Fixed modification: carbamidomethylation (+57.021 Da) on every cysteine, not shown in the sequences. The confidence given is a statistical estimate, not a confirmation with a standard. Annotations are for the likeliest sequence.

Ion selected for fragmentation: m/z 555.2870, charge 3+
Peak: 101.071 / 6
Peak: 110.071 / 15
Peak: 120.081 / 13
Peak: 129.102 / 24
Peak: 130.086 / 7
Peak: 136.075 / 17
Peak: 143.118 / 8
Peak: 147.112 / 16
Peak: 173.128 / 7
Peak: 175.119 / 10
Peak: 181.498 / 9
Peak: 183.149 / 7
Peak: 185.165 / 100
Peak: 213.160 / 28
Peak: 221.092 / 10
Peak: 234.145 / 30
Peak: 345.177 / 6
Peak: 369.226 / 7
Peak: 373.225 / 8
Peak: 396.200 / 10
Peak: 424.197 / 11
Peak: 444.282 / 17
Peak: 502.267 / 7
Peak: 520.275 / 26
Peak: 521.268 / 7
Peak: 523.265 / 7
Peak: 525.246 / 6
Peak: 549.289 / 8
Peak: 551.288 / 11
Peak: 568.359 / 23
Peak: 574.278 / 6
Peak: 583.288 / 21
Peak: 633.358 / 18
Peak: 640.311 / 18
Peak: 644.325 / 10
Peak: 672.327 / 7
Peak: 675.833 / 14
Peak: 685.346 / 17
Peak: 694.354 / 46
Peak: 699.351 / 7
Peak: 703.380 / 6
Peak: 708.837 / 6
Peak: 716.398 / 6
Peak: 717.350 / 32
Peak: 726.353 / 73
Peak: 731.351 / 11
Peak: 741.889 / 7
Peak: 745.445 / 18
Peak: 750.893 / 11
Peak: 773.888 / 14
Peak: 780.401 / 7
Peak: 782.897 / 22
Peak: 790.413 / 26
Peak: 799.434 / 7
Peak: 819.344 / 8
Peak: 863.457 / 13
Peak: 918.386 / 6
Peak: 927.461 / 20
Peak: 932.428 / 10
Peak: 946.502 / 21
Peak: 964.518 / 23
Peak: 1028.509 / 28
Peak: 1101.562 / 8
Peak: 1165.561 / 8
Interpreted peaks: 101.071 = Imm-Q, 110.071 = Imm-H, 120.081 = Imm-F, 129.102 = y1-H2O, 130.086 = y1-NH3, 147.112 = y1, 185.165 = a2, 213.160 = b2, 234.145 = y2, 345.177 = y3-NH3, 424.197 = int TANH, 502.267 = y5-H2O, 520.275 = y5, 549.289 = parent-H2O 3+, 551.288 = y10-CH4SO 2+, 574.278 = y10-H2O 2+, 583.288 = y10 2+, 633.358 = y6, 640.311 = y11 2+, 675.833 = y12 2+, 694.354 = y13-CH4SO 2+, 716.398 = y7-CH4SO, 717.350 = y13-H2O 2+, 726.353 = y13 2+, 750.893 = y14-CH4SO 2+, 773.888 = y14-H2O 2+, 780.401 = y7, 782.897 = y14 2+, 927.461 = y8, 964.518 = y9-CH4SO, 1028.509 = y9, 1165.561 = y10
Best candidate: VLTANHTFM(ox)LGTQSK
Match probability: 99%
Modifications: oxidation on M9
Molecular formula: C72H118N20O23S
Intensity explained: 66%
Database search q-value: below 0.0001
Source protein: Eukaryotic porin, putative (TGME49_218280, A0A125YIH2)
Protein's organism: Toxoplasma gondii
Precursor neutral mass: 1662.839 Da

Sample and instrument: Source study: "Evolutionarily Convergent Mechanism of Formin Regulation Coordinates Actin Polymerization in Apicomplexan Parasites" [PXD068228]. The sample was taken from Toxoplasma gondii ME49. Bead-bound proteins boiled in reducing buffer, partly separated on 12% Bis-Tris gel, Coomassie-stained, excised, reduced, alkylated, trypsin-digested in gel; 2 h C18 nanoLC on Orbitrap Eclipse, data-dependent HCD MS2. Experimental condition: strain: ME49; extract: in-gel tryptic digest. Protein digestion was performed with trypsin. MS instrument: Orbitrap Eclipse.